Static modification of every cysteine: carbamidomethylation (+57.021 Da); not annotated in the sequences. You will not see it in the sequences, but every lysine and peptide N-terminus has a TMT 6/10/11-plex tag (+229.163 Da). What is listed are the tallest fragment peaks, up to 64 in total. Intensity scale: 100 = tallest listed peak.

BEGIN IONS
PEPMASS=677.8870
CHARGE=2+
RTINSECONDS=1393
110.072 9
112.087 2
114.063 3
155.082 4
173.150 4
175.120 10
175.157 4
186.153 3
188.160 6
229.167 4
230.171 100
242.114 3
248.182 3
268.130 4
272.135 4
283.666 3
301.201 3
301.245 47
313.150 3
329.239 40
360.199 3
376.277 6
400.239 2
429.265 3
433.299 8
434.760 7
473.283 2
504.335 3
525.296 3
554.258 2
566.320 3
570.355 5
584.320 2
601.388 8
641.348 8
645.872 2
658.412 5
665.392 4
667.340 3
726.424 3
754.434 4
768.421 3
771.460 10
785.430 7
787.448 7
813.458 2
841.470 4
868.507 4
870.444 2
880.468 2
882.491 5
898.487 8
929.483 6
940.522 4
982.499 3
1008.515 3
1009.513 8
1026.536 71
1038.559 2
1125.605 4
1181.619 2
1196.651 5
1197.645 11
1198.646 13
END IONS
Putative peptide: VPGSPTNLANR
Confidence: 99%
PTMs: only the fixed ones
Monoisotopic mass: 1353.7568 Da
Precursor error: +2.0 ppm
Explained intensity: 59%
Backbone bonds with an ion: 6 of 10
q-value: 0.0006
Protein match: Basement membrane-specific heparan sulfate proteoglycan core protein (HSPG2, P98160)
Location: 3709-3719
Neutral mass: 1353.759 Da
Annotated peaks: y1 +R 175.120, y3 +AN 360.199, y4 +L 473.283, y7 +PTN 785.430, y9 +GS 929.483, y10 +P 1026.536, b1 +V 329.239, b7 882.491, y2-17 272.135, y10-17 1009.513, a1 301.245, internal-PGS 242.114, internal-PTN 313.150, internal-PGSPTN 554.258, imm R-17 112.087, tag ion 230.171

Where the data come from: The sample analysed here came from Homo sapiens. Recorded for this sample: run type: fraction series; material: synovial tissue; mixed groups: rheumatoid arthritis pools and osteoarthritis pools; extract: high pH reversed-phase peptide fraction. Peptides were produced with trypsin as the protease. The instrument was Q Exactive, and the fragmentation method was HCD.